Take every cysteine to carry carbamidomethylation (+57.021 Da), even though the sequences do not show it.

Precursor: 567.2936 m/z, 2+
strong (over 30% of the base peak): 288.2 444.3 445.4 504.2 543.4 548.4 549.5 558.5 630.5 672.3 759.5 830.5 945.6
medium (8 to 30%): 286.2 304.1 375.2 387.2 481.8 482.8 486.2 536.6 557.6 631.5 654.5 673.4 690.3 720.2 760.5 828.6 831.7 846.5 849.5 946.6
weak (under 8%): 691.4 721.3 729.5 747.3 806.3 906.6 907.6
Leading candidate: TSDAESVGVLR (high)
Mods: none | Formula: C46H80N14O19 | Intensity explained: 77% | Cleavages seen: 8 of 10 | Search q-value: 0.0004 | Neutral mass: 1132.573 Da | Order not shown by the fragments: T1-S2, L10-R11
Fragment assignments: 286.2 b3-H2O, 288.2 y2, 304.1 b3, 375.2 b4, 387.2 y3, 444.3 y4, 445.4 y4 13C, 486.2 b5-H2O, 504.2 b5, 543.4 y5, 558.5 prec-H2O++, 630.5 y6, 631.5 y6 13C, 672.3 b7-H2O, 673.4 b7-H2O 13C, 690.3 b7, 691.4 b7 13C, 729.5 b8-H2O, 747.3 b8, 759.5 y7, 760.5 y7 13C, 830.5 y8, 831.7 y8 13C, 846.5 b9, 945.6 y9, 946.6 y9 13C

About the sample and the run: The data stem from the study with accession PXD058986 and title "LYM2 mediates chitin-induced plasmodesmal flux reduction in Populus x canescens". Taxon: Populus tremula x Populus alba. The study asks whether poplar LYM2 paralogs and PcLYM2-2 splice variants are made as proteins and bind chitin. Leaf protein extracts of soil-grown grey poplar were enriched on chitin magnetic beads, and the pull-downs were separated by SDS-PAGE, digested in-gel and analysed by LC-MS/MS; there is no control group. Leaf extract chitin magnetic-bead pull-down, SDS-PAGE, excised gel region in-gel trypsin digest, C18 stage tip; nanoLC on Acclaim PepMap RSLC, Orbitrap Velos Pro, data-dependent top15 CID in ion trap (MaxQuant peak lists). Recorded for this sample: strain: INRA 717-1B4; material: leaf; extract: chitin bead affinity pull-down, SDS-PAGE gel slice in-gel tryptic digest. Digestion enzyme: trypsin. Tandem mass spectra were obtained on LTQ Orbitrap Velos. Fragment masses are of low resolution, good to about 0.5 m/z.